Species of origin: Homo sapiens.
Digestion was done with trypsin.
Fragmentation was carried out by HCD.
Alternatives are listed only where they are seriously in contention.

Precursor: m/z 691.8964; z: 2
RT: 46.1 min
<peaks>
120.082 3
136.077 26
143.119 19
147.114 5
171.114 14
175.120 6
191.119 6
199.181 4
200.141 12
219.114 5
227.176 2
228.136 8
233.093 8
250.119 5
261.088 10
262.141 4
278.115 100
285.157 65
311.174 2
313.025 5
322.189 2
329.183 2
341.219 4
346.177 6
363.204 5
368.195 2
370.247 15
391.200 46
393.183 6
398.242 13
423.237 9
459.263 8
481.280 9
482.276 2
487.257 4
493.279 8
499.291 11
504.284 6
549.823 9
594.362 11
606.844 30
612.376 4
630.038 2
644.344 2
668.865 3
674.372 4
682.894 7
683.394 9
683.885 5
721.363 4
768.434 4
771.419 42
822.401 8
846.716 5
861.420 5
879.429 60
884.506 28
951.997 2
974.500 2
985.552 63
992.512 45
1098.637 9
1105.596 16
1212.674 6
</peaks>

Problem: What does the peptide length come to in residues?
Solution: Residues: 12.

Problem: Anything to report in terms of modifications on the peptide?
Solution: No modifications to list.

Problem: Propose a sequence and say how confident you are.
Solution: GINITIYGKTFR, probability 0.99

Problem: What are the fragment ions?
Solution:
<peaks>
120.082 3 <imm(F)>
136.077 26 <imm(Y)>
143.119 19 <a2>
147.114 5 <?>
171.114 14 <b2>
175.120 6 <y1>
191.119 6 <?>
199.181 4 <?>
200.141 12 <internal-IN-CO>
219.114 5 <?>
227.176 2 <?>
228.136 8 <internal-IN>
233.093 8 <?>
250.119 5 <?>
261.088 10 <?>
262.141 4 <?>
278.115 100 <?>
285.157 65 <b3>
311.174 2 <internal-NIT-H2O>
313.025 5 <?>
322.189 2 <y2>
329.183 2 <internal-NIT>
341.219 4 <internal-INI>
346.177 6 <?>
363.204 5 <?>
368.195 2 <?>
370.247 15 <a4>
391.200 46 <?>
393.183 6 <?>
398.242 13 <b4>
423.237 9 <y3>
459.263 8 <?>
481.280 9 <b5-H2O>
482.276 2 <?>
487.257 4 <?>
493.279 8 <y8++>
499.291 11 <b5>
504.284 6 <?>
549.823 9 <y9++>
594.362 11 <b6-H2O>
606.844 30 <y10++>
612.376 4 <b6>
630.038 2 <?>
644.344 2 <?>
668.865 3 <?>
674.372 4 <?>
682.894 7 <prec-H2O++>
683.394 9 <prec-H2O++ 13C>
683.885 5 <?>
721.363 4 <?>
768.434 4 <?>
771.419 42 <y6>
822.401 8 <?>
846.716 5 <?>
861.420 5 <?>
879.429 60 <?>
884.506 28 <y7>
951.997 2 <?>
974.500 2 <?>
985.552 63 <y8>
992.512 45 <?>
1098.637 9 <y9>
1105.596 16 <?>
1212.674 6 <y10>
</peaks>

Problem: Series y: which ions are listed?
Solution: y1, y2, y3, y6, y7, y8, y9 and y10.

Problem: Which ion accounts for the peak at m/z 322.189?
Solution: The ion y2 gives the peak at m/z 322.189; it corresponds to the last 2 residues (FR), charge 1+.

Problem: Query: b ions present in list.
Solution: b2, b3, b4, b5 and b6.